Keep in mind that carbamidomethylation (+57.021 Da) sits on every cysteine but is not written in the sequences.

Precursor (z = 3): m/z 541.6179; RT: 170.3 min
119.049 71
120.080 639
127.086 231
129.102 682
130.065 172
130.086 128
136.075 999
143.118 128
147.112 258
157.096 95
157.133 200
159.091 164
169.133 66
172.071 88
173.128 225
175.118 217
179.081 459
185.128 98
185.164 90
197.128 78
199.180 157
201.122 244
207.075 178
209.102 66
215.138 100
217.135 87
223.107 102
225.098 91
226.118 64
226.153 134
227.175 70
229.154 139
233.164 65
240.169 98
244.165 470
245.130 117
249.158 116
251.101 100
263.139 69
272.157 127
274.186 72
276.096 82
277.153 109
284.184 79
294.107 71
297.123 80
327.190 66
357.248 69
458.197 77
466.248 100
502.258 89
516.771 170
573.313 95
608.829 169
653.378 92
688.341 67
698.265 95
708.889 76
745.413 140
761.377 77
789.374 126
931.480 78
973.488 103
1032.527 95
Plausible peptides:
1) (carb)-YSIAITWGGHHIPK, very high
Mods: carbamylation on the N-terminus | Monoisotopic mass: 1621.8365 Da | Precursor mass error: -2.9 ppm | Matched intensity: 48% | Protein: Filamin-B (FLNB, O75369) | Protein's organism: Homo sapiens | Observed mass: 1621.832 Da | Order not fixed by the main ion series: G8-H11
Fragment annotation: 136.075 = immonium Y, 129.102 = y1-H2O, 244.165 = y2, 179.081 = a1, 147.112 = y1, 207.075 = b1, 516.771 = y9(2+), 608.829 = y11(2+), 159.091 = immonium W, 745.413 = y7, 226.153 = y2-H2O, 130.086 = y1-NH3, 272.157 = int. SIA, 466.248 = y8(2+), 573.313 = y10(2+), 1032.527 = y9, 276.096 = b2-H2O, 931.480 = y8, 708.889 = y13(2+), 294.107 = b2, 357.248 = y3

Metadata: The origin of the sample is Homo sapiens. Conditions of this sample: material: glioblastoma cell line cells. For these spectra the fragmentation method was HCD.